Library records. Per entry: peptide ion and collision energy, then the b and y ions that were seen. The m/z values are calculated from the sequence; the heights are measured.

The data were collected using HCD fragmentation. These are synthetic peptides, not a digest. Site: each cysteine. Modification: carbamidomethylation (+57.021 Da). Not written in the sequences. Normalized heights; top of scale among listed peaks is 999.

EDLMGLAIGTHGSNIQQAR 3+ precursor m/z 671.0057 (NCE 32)
175.119: 202 y(1); 245.077: 493 b(2); 246.156: 120 y(2); 358.161: 285 b(3); 374.215: 149 y(3); 502.273: 104 y(4); 505.760: 423 y(9)²⁺; 556.284: 149 y(10)²⁺; 584.794: 349 y(11)²⁺; 615.357: 65 y(5)
641.337: 444 y(12)²⁺; 676.855: 677 y(13)²⁺; 729.400: 55 y(6); 733.397: 199 y(14)²⁺; 761.908: 999 y(15)²⁺; 816.432: 126 y(7); 827.428: 481 y(16)²⁺; 873.454: 538 y(8); 883.970: 102 y(17)²⁺; 941.484: 36 y(18)²⁺
1001.497: 25 b(10); 1010.513: 256 y(9); 1111.560: 98 y(10); 1168.582: 355 y(11); 1281.666: 52 y(12)

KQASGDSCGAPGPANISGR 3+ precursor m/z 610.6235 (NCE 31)
175.119: 51 y(1); 232.140: 29 y(2); 319.172: 102 y(3); 337.659: 20 b(7)²⁺; 357.698: 310 y(7)²⁺; 386.209: 54 y(8)²⁺; 432.257: 42 y(4); 434.735: 999 y(9)²⁺; 446.185: 50 b(9)²⁺; 470.254: 33 y(10)²⁺
481.703: 32 b(10)²⁺; 546.299: 147 y(5); 587.278: 71 b(6); 617.337: 72 y(6); 714.389: 306 y(7); 771.411: 264 y(8); 787.355: 29 y(17)²⁺; 834.341: 54 b(8); 868.464: 996 y(9); 891.362: 211 b(9)
962.400: 343 b(10); 996.522: 27 y(11)

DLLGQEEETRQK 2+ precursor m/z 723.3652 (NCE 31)
147.113: 51 y(1); 229.118: 999 b(2); 275.171: 48 y(2); 342.202: 211 b(3); 395.706: 5 y(6)²⁺; 399.224: 94 b(4); 431.272: 88 y(3); 460.228: 27 y(7)²⁺; 524.257: 98 y(8)²⁺; 527.282: 41 b(5)
532.320: 230 y(4); 552.768: 679 y(9)²⁺; 586.283: 5 b(10)²⁺; 609.310: 807 y(10)²⁺; 650.312: 8 b(11)²⁺; 656.325: 37 b(6); 661.363: 195 y(5); 665.852: 230 y(11)²⁺; 785.368: 13 b(7); 790.405: 341 y(6)
914.410: 9 b(8); 919.448: 448 y(7); 1047.506: 154 y(8); 1104.528: 866 y(9); 1171.559: 43 b(10); 1217.612: 162 y(10); 1299.618: 33 b(11)

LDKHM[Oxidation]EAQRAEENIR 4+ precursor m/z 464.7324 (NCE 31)
175.119: 76 y(1); 229.118: 50 b(2); 247.640: 21 b(4)²⁺; 288.203: 15 y(2); 321.157: 11 b(5)²⁺; 357.213: 3 b(3); 385.679: 13 b(6)²⁺; 402.246: 34 y(3); 442.547: 5 b(11)³⁺; 444.238: 48 y(7)²⁺
454.886: 19 y(11)³⁺; 485.227: 78 b(8)²⁺; 494.272: 20 b(4); 500.572: 348 y(12)³⁺; 508.268: 72 y(8)²⁺; 523.576: 7 b(13)³⁺; 543.271: 305 y(13)³⁺; 543.786: 194 y(9)²⁺; 581.613: 999 y(14)³⁺; 608.307: 176 y(10)²⁺
660.331: 17 y(5); 663.317: 5 b(11)²⁺; 681.825: 143 y(11)²⁺; 727.838: 6 b(12)²⁺; 731.368: 18 y(6); 750.355: 164 y(12)²⁺; 784.860: 6 b(13)²⁺

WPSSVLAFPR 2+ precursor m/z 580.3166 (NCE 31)
175.119: 51 y(1); 272.172: 117 y(2); 284.139: 113 b(2); 351.719: 6 y(6)²⁺; 371.171: 94 b(3); 419.240: 182 y(3); 458.203: 24 b(4); 487.277: 582 y(9)²⁺; 490.277: 383 y(4); 557.272: 18 b(5)
603.361: 730 y(5); 702.430: 251 y(6); 789.462: 564 y(7); 876.494: 694 y(8); 973.547: 999 y(9)

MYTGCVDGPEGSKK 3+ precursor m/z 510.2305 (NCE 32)
147.113: 175 y(1); 210.134: 11 y(4)²⁺; 275.208: 93 y(2); 295.111: 260 b(2); 323.182: 227 y(6)²⁺; 351.693: 287 y(7)²⁺; 362.240: 70 y(3); 396.159: 76 b(3); 409.206: 59 y(8)²⁺; 419.261: 352 y(4)
453.180: 22 b(4); 458.740: 44 y(9)²⁺; 538.756: 293 y(10)²⁺; 548.304: 163 y(5); 567.266: 438 y(11)²⁺; 613.211: 93 b(5); 617.790: 999 y(12)²⁺; 645.357: 328 y(6); 699.322: 512 y(13)²⁺; 702.378: 954 y(7)
712.279: 19 b(6); 817.405: 931 y(8); 916.473: 425 y(9); 1076.504: 67 y(10); 1133.526: 191 y(11); 1234.573: 28 y(12)

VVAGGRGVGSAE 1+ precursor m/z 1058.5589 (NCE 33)
148.060: 34 y(1); 199.144: 136 b(2); 219.098: 58 y(2); 270.181: 86 b(3); 306.130: 44 y(3); 327.203: 107 b(4); 363.151: 65 y(4); 384.224: 77 b(5); 462.219: 55 y(5); 519.241: 204 y(6)
540.325: 999 b(6); 597.347: 147 b(7); 675.342: 74 y(7); 696.415: 93 b(8); 732.363: 76 y(8); 753.437: 70 b(9); 789.385: 133 y(9); 840.469: 172 b(10); 860.422: 130 y(10); 911.506: 389 b(11)
959.490: 34 y(11)

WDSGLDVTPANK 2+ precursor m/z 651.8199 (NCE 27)
147.113: 22 y(1); 261.156: 106 y(2); 302.114: 331 b(2); 332.193: 45 y(3); 389.146: 89 b(3); 429.240: 999 y(8)²⁺; 429.246: 999 y(4); 446.167: 25 b(4); 530.293: 471 y(5); 559.251: 63 b(5)
629.362: 258 y(6); 674.278: 24 b(6); 744.389: 501 y(7); 874.394: 21 b(8); 914.494: 261 y(9); 1001.526: 808 y(10); 1116.553: 371 y(11)

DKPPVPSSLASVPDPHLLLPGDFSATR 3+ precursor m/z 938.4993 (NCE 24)
175.119: 4 y(1); 244.129: 18 b(2); 276.167: 1 y(2); 341.182: 11 b(3); 347.204: 2 y(3); 434.236: 2 y(4); 438.235: 1 b(4); 461.256: 2 b(9)²⁺; 482.248: 1 y(9)²⁺; 496.774: 1 b(10)²⁺
537.303: 55 b(5); 540.290: 2 b(11)²⁺; 581.304: 38 y(5); 589.824: 1 b(12)²⁺; 663.862: 20 y(12)²⁺; 696.331: 2 y(6); 712.388: 999 y(13)²⁺; 721.388: 3 b(7); 744.391: 2 b(15)²⁺; 753.353: 8 y(7)
769.902: 1 y(14)²⁺; 808.420: 1 b(8); 812.920: 49 b(16)²⁺; 818.428: 56 y(15)²⁺; 850.405: 358 y(8); 867.962: 4 y(16)²⁺; 869.462: 87 b(17)²⁺; 911.478: 5 y(17)²⁺; 921.504: 3 b(9); 926.004: 105 b(18)²⁺
946.997: 4 y(18)²⁺; 963.489: 89 y(9); 982.546: 146 b(19)²⁺; 992.541: 4 b(10); 1003.539: 3 y(19)²⁺; 1031.073: 2 b(20)²⁺; 1047.055: 1 y(20)²⁺; 1076.573: 90 y(10); 1079.573: 4 b(11); 1090.571: 1 y(21)²⁺
1117.097: 8 b(22)²⁺; 1139.097: 66 y(22)²⁺; 1178.642: 29 b(12); 1188.632: 2 y(23)²⁺; 1189.658: 45 y(11); 1237.158: 28 y(24)²⁺; 1269.666: 1 b(25)²⁺; 1275.694: 4 b(13); 1285.684: 29 y(25)²⁺; 1326.716: 4 y(12)
1390.721: 253 b(14); 1423.769: 12 y(13); 1487.774: 1 b(15); 1635.849: 7 y(15)

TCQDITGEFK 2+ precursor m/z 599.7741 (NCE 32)
147.113: 155 y(1); 262.086: 867 b(2); 294.181: 602 y(2); 347.692: 6 y(6)²⁺; 390.144: 69 b(3); 469.235: 15 y(8)²⁺; 480.245: 395 y(4); 505.171: 182 b(4); 549.250: 269 y(9)²⁺; 581.293: 744 y(5)
618.255: 33 b(5); 694.377: 423 y(6); 719.303: 8 b(6); 776.324: 12 b(7); 809.404: 853 y(7); 905.367: 11 b(8); 937.463: 999 y(8); 1097.493: 93 y(9)

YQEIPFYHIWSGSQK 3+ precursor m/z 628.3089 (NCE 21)
147.113: 13 y(1); 292.129: 577 b(2); 362.203: 3 y(3); 403.214: 3 y(7)²⁺; 419.225: 9 y(4); 421.172: 227 b(3); 471.743: 22 y(8)²⁺; 506.257: 60 y(5); 534.256: 112 b(4); 539.753: 29 b(8)²⁺
553.275: 18 y(9)²⁺; 596.295: 31 b(9)²⁺; 626.809: 17 y(10)²⁺; 675.336: 898 y(11)²⁺; 689.335: 4 b(10)²⁺; 692.336: 62 y(6); 731.878: 231 y(12)²⁺; 778.377: 8 b(6); 796.399: 999 y(13)²⁺; 805.420: 31 y(7)
860.428: 62 y(14)²⁺; 941.440: 4 b(7); 942.479: 19 y(8); 1078.499: 3 b(8); 1105.542: 8 y(9); 1252.611: 3 y(10); 1349.664: 16 y(11)

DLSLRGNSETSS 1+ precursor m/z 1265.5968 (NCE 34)
229.118: 43 b(2); 316.150: 131 b(3); 429.234: 22 b(4); 585.336: 293 b(5); 642.357: 37 b(6); 681.269: 25 y(7); 756.400: 66 b(7); 837.370: 60 y(8); 843.432: 38 b(8); 950.454: 47 y(9)
972.474: 249 b(9); 1037.486: 47 y(10); 1073.522: 26 b(10); 1150.570: 999 y(11); 1160.554: 118 b(11)